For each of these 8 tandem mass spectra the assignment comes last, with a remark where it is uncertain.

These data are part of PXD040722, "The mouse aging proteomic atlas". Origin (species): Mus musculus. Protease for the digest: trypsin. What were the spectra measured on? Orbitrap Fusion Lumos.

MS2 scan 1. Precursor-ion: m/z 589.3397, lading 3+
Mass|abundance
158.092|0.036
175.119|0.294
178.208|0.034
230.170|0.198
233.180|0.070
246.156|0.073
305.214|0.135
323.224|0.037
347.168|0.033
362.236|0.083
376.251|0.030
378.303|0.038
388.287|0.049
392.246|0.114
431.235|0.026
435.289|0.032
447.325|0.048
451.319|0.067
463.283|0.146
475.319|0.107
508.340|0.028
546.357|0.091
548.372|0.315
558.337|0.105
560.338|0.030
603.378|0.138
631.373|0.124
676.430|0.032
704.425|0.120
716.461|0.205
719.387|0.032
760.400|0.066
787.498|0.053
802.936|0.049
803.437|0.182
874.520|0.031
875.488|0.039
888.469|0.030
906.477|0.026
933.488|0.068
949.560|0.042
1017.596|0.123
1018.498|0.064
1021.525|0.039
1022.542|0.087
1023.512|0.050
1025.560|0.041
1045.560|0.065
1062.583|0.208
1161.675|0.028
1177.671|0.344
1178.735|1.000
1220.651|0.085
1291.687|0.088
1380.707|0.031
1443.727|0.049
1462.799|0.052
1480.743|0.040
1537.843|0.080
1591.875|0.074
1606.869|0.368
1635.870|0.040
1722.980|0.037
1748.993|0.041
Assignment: [TMTpro]-GIAGTP[Oxidation]GP[Oxidation]K[TMTpro]GDR
P(correct): 75%
Next best: none
Assigned peaks:
* 175.119 = y1
* 1062.583 = y7
* 603.378 = b4
* 305.214 = whole tag
* 704.425 = b5
* 475.319 = b2
* 546.357 = b3
* 1291.687 = y10
* 1220.651 = y9
* 362.236 = b1
* 1045.560 = y7-NH3
* 447.325 = a2
* 875.488 = y5-NH3
* 158.092 = y1-NH3
* 347.168 = y3
* 676.430 = a5
* 888.469 = internal-P[Oxidation]GP[Oxidation]K[TMTpro]GD
* 431.235 = y10 3+

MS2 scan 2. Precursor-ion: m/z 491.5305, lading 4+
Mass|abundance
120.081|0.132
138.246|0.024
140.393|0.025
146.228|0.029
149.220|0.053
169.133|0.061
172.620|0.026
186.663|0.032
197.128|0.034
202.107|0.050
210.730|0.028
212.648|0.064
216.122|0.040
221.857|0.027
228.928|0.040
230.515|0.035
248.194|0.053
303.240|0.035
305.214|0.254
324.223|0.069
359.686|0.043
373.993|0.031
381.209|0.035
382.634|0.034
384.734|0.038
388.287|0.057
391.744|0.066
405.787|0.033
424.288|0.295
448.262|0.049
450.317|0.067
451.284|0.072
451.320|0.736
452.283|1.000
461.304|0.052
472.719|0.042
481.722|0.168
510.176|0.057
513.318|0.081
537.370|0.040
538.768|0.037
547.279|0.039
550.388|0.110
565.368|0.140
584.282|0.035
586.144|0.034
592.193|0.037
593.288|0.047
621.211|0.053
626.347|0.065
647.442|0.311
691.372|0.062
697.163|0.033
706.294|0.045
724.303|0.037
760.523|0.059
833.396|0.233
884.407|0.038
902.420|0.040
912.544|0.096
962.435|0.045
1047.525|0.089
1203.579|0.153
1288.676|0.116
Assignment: [TMTpro]-FIEDELQIPVK[TMTpro] and an aluminium ion in place of three protons (+23.958 Da), position not fixed by the fragments
P(correct): 90%
Next best: none
Assigned peaks:
* 452.283 = b1
* 451.320 = y1
* 647.442 = y3
* 424.288 = a1
* 305.214 = whole tag
* 833.396 = b4
* 1203.579 = b7
* 565.368 = b2
* 120.081 = imm F
* 550.388 = y2
* 324.223 = y3 2+
* 169.133 = internal-PV-CO
* 760.523 = y4
* 962.435 = b5
* 537.370 = a2
* 197.128 = internal-PV

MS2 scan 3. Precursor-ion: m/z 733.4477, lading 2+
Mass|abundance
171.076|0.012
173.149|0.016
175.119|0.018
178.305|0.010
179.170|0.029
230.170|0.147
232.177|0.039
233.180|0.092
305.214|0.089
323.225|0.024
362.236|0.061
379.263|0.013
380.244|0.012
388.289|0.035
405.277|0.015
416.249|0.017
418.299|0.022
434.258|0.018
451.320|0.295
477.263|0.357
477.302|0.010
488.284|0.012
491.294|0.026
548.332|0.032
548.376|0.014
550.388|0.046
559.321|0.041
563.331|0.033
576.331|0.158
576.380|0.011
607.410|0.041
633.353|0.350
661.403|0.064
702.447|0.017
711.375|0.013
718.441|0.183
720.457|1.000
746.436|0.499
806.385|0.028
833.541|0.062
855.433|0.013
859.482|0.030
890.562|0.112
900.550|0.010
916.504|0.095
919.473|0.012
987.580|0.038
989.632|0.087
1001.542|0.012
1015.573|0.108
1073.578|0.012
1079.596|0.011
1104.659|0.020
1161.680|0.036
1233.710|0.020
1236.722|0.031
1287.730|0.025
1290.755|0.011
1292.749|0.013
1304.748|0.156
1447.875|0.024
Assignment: [TMTpro]-GDVGLP[Oxidation]GVK[TMTpro]
P(correct): 90%
Next best: none
Calculated mass: 1464.8797 Da
Error: +0.8 ppm
Assigned peaks:
* 720.457 = y4
* 746.436 = b5
* 477.263 = b2
* 633.353 = b4
* 451.320 = y1
* 718.441 = a5
* 576.331 = b3
* 890.562 = y6
* 1015.573 = b8
* 916.504 = b7
* 305.214 = whole tag
* 989.632 = y7
* 833.541 = y5
* 362.236 = b1
* 550.388 = y2
* 607.410 = y3
* 987.580 = a8
* 548.332 = a3
* 859.482 = b6
* 1104.659 = y8
* 702.447 = y4-H2O
* 171.076 = internal-P[Oxidation]G

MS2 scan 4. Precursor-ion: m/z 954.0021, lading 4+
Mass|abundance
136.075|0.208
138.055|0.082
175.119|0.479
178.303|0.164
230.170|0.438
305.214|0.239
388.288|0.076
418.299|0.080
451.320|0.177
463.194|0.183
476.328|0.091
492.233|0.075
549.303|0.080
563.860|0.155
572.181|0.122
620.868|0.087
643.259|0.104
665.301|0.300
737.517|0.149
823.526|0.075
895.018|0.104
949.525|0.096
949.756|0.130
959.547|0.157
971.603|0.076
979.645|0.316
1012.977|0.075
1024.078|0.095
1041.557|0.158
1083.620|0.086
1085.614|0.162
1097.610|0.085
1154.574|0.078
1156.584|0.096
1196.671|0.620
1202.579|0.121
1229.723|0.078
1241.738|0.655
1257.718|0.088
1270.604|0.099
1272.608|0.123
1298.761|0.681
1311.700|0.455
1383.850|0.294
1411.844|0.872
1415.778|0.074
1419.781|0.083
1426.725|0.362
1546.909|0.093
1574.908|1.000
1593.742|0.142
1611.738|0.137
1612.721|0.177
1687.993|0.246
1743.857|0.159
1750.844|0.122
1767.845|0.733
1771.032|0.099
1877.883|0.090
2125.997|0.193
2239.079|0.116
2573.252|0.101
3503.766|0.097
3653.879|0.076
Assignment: [TMTpro]-K[TMTpro]LEFDGLYITEQPEDDDVK[TMTpro]GQW[Trp->Kynurenin]DR
P(correct): 85%
Next best: none
Calculated mass: 3811.9726 Da
Error: +1.7 ppm
Assigned peaks:
* 1574.908 = b8
* 1411.844 = b7
* 1767.845 = y12
* 1298.761 = b6
* 1241.738 = b5
* 1196.671 = y7
* 175.119 = y1
* 1311.700 = y8
* 1426.725 = y9
* 979.645 = b3
* 665.301 = y5
* 1383.850 = a7
* 1687.993 = b9
* 305.214 = whole tag
* 136.075 = imm Y
* 2125.997 = y15
* 463.194 = y3-NH3
* 959.547 = b11 2+
* 563.860 = b4 2+
* 737.517 = b1
* 572.181 = internal-PEDDD
* 2239.079 = y16
* 895.018 = b10 2+
* 1771.032 = b10-H2O
* 1546.909 = a8
* 1877.883 = y13-H2O
* 1097.610 = y6
* 549.303 = y6 2+
* 1012.977 = y14 2+

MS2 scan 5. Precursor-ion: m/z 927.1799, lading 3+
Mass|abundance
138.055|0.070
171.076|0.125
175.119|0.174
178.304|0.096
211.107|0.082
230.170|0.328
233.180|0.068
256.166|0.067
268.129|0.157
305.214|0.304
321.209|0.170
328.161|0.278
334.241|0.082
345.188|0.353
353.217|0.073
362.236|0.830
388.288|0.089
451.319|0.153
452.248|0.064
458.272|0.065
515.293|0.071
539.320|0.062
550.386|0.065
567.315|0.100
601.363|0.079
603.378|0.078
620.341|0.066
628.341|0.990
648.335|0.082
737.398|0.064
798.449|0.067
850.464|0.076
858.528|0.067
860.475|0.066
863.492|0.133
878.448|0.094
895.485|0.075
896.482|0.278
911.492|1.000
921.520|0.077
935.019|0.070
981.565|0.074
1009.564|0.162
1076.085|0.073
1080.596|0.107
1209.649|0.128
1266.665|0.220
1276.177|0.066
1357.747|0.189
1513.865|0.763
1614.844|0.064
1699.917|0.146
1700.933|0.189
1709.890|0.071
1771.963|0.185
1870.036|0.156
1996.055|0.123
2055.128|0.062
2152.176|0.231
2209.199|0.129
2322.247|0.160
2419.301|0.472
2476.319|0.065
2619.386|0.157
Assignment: [TMTpro]-GPP[Oxidation]GPP[Oxidation]GLAGEP[Oxidation]GK[TMTpro]P[Oxidation]GIP[Oxidation]GLP[Oxidation]GR
P(correct): 65%
Next best: none
Assigned peaks:
* 911.492 = y9
* 628.341 = y6
* 362.236 = b1
* 1513.865 = y12
* 345.188 = y3
* 305.214 = whole tag
* 328.161 = y3-NH3
* 896.482 = b7
* 2152.176 = b17
* 1266.665 = b11
* 1700.933 = y14 isotope
* 175.119 = y1
* 1009.564 = b8
* 2322.247 = b19
* 268.129 = internal-PP[Oxidation]G
* 1699.917 = y14
* 1209.649 = y22 2+
* 171.076 = internal-P[Oxidation]G
* 1080.596 = b9
* 567.315 = internal-P[Oxidation]GIP[Oxidation]GL
* 334.241 = a1
* 211.107 = internal-PP[Oxidation]
* 603.378 = internal-P[Oxidation]GK[TMTpro]
* 850.464 = y14 2+
* 981.565 = a8
* 1076.085 = y19 2+
* 515.293 = y5
* 935.019 = b14 2+
* 798.449 = y8
* 458.272 = y4
* 452.248 = internal-PP[Oxidation]GLA

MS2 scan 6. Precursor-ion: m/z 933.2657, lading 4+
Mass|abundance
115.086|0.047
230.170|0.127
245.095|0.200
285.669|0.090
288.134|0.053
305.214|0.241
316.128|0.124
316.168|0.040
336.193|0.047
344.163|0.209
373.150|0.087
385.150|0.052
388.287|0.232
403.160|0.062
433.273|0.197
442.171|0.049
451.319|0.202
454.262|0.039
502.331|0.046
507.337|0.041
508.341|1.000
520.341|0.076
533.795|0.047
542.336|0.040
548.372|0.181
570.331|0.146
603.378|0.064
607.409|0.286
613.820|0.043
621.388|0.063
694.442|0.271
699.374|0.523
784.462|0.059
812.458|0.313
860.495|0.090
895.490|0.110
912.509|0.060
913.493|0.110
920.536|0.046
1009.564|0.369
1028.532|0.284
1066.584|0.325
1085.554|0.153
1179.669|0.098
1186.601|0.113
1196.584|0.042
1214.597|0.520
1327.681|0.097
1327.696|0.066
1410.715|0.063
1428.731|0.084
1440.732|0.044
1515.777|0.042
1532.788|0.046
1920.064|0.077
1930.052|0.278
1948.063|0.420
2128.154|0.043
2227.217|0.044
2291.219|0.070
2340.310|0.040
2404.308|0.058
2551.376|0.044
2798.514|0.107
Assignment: [TMTpro]-QHEITDGEITSK[TMTpro]PM[Oxidation]VLFLGPW[Dioxidation]SVGK[TMTpro]
P(correct): 60%
Next best: [TMTpro]-QHEITDGEITSK[TMTpro]P[Oxidation]MVLFLGPW[Dioxidation]SVGK[TMTpro] (30%)
Same sequence; the site is what is uncertain.
Assigned peaks for the first candidate:
* 508.341 = y2
* 699.374 = b3
* 1214.597 = b8
* 1948.063 = b12
* 1009.564 = y6
* 1066.584 = y7
* 812.458 = b4
* 607.409 = y3
* 1028.532 = b6
* 1930.052 = b12-H2O
* 694.442 = y4
* 305.214 = whole tag
* 344.163 = internal-PM[Oxidation]V
* 451.319 = y1
* 245.095 = internal-PM[Oxidation]
* 433.273 = b1
* 1085.554 = b7
* 570.331 = b2
* 316.128 = internal-PW[Dioxidation]
* 1186.601 = a8
* 895.490 = b5-H2O
* 1179.669 = y8
* 1327.681 = b9
* 285.669 = b2 2+
* 373.150 = internal-GPW[Dioxidation]
* 1428.731 = b10
* 1920.064 = a12
* 520.341 = internal-SK[TMTpro]
* 2291.219 = b15
* 603.378 = internal-TSK[TMTpro]-H2O
* 1410.715 = b10-H2O
* 621.388 = internal-TSK[TMTpro]
* 403.160 = internal-PW[Dioxidation]S
* 912.509 = y5
* 784.462 = a4
* 2404.308 = b16
* 288.134 = internal-PW[Dioxidation]-CO
* 385.150 = internal-PW[Dioxidation]S-H2O
* 533.795 = y7 2+
* 502.331 = internal-SK[TMTpro]-H2O
* 2227.217 = b15-CH4SO
* 2551.376 = b17
* 2128.154 = b14-CH4SO
* 1196.584 = b8-H2O
* 2340.310 = b16-CH4SO
* 542.336 = a2

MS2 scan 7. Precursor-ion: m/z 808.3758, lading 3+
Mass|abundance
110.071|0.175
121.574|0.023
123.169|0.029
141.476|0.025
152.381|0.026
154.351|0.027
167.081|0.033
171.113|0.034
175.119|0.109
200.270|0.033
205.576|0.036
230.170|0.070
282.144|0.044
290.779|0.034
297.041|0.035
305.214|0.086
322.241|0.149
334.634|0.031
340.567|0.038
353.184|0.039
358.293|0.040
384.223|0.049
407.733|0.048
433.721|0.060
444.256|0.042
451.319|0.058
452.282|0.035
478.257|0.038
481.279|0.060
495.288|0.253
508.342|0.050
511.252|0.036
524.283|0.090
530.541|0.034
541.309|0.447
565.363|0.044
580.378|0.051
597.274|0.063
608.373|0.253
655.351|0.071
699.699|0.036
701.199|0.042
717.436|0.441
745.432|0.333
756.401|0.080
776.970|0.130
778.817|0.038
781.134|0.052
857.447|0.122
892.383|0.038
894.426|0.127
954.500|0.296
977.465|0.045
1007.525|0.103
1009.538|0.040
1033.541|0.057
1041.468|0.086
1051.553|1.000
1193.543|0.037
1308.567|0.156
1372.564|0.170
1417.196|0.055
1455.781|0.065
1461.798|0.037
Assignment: [+304.2071]-W[+3.9949]LHC[+45.9877]M[+15.9949]TDDPPTTNPPTAR
P(correct): 40%
Next best: none
Assigned peaks:
* 1051.553 = y10
* 541.309 = y5
* 717.436 = a3
* 745.432 = b3
* 954.500 = y9
* 495.288 = b1
* 608.373 = b2
* 110.071 = imm H
* 1372.564 = b8
* 1308.567 = b8-CH4SO
* 894.426 = b4
* 857.447 = y8
* 175.119 = y1
* 524.283 = y5-NH3
* 305.214 = whole tag
* 1041.468 = b5
* 756.401 = y7
* 655.351 = y6
* 1033.541 = y10-H2O
* 580.378 = a2
* 977.465 = b5-CH4SO
* 444.256 = y4
* 1193.543 = b7-CH4SO
* 511.252 = internal-PPTTN
* 297.041 = internal-C[+45.9877]M[+15.9949]

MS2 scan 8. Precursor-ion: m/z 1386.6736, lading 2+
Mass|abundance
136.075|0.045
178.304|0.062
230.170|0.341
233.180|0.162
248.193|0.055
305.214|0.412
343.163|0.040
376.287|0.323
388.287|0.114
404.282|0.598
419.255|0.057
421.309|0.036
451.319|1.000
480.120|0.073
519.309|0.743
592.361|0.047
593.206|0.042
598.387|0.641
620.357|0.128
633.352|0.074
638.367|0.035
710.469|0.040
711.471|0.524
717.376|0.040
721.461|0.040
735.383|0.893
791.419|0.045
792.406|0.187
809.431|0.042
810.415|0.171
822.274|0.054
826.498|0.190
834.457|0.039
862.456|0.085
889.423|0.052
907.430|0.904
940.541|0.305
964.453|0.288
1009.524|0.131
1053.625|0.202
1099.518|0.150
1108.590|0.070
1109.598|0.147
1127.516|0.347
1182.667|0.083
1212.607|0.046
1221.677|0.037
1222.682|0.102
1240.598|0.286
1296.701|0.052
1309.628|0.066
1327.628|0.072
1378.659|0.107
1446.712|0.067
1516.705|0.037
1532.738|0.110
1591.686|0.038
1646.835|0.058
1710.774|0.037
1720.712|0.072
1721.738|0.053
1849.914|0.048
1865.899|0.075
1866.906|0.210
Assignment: [+304.2071]-VDTDGN[+0.9840]GYISC[+45.9877]NELNDLFK[+304.2071]
P(correct): 90%
Next best: none
Assigned peaks:
* 451.319 = y1
* 907.430 = b6
* 735.383 = b4
* 519.309 = b2
* 598.387 = y2
* 404.282 = b1
* 711.471 = y3
* 305.214 = whole tag
* 1127.516 = b8
* 376.287 = a1
* 940.541 = y5
* 964.453 = b7
* 1240.598 = b9
* 1053.625 = y6
* 826.498 = y4
* 792.406 = b5
* 1099.518 = a8
* 620.357 = b3
* 1532.738 = y10
* 1182.667 = y7
* 1865.899 = y13
* 480.120 = internal-SC[+45.9877]NE
* 1327.628 = b10
* 1309.628 = b10-H2O
* 889.423 = b6-H2O
* 1296.701 = y8
* 592.361 = a3
* 1212.607 = a9
* 136.075 = imm Y
* 717.376 = b4-H2O
* 343.163 = internal-LND